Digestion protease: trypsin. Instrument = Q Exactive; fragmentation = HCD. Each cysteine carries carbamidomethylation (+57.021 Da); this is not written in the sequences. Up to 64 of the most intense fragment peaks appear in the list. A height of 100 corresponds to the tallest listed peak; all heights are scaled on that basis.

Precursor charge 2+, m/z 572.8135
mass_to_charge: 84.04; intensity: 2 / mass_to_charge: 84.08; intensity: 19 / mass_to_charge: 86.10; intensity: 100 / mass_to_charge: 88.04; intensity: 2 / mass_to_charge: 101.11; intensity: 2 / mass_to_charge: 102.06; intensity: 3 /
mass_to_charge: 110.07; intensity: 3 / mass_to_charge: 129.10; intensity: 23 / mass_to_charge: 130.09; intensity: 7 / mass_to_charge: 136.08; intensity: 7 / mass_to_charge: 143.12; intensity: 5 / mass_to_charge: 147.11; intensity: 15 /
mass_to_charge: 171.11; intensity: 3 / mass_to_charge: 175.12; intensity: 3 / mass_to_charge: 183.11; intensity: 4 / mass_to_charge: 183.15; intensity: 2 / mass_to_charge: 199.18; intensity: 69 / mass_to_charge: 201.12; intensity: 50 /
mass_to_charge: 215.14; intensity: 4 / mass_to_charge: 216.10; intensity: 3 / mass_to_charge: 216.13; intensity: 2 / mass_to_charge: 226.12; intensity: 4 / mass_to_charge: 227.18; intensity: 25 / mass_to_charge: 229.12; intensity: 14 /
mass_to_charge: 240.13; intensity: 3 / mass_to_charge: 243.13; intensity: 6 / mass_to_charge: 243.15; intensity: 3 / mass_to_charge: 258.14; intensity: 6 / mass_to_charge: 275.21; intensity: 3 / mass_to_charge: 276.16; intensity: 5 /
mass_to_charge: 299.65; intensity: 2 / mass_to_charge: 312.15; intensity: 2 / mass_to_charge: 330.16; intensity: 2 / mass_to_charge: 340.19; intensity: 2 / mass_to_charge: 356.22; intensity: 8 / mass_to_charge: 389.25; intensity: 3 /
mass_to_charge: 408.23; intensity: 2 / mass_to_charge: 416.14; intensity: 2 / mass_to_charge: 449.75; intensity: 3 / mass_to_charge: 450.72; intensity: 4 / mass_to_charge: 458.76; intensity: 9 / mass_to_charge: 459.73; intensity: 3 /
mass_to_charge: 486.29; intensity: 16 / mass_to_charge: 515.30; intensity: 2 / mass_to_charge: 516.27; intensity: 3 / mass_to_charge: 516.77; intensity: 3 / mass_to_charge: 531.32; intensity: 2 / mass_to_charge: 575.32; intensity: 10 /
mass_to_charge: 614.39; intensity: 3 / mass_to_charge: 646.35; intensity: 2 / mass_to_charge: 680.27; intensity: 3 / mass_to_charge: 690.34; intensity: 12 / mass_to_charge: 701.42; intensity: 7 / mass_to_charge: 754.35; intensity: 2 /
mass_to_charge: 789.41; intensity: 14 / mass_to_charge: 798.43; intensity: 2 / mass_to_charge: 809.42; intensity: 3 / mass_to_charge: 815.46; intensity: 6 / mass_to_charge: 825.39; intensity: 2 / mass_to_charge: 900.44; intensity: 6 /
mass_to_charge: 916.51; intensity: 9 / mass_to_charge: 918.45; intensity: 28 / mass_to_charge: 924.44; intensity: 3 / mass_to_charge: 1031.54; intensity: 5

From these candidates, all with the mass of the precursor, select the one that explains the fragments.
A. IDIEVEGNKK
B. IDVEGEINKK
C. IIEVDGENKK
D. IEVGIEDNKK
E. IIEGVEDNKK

C; IIEVDGENKK.

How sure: 0.99
Fragment assignments:
* 86.10 = imm(L/I)
* 199.18 = a2
* 201.12 = internal-EV-CO
* 918.45 = y8
* 227.18 = b2
* 129.10 = y1-H2O
* 84.08 = imm(K-NH3)
* 147.11 = y1
* 229.12 = internal-EV
* 789.41 = y7
* 690.34 = y6
* 575.32 = y5
* 356.22 = b3
* 130.09 = y1-NH3
* 243.13 = internal-IE
* 900.44 = y8-H2O
* 1031.54 = y9
* 450.72 = y8-H2O^2+
* 215.14 = internal-IE-CO
* 243.15 = internal-NK
* 516.77 = y9^2+ M+1
* 389.25 = y3
* 516.27 = y9^2+
* 275.21 = y2
* 459.73 = y8^2+
* 102.06 = imm(E)
* 88.04 = imm(D)
* 84.04 = imm(E-H2O)
* 101.11 = imm(K)
* 416.14 = internal-DGEN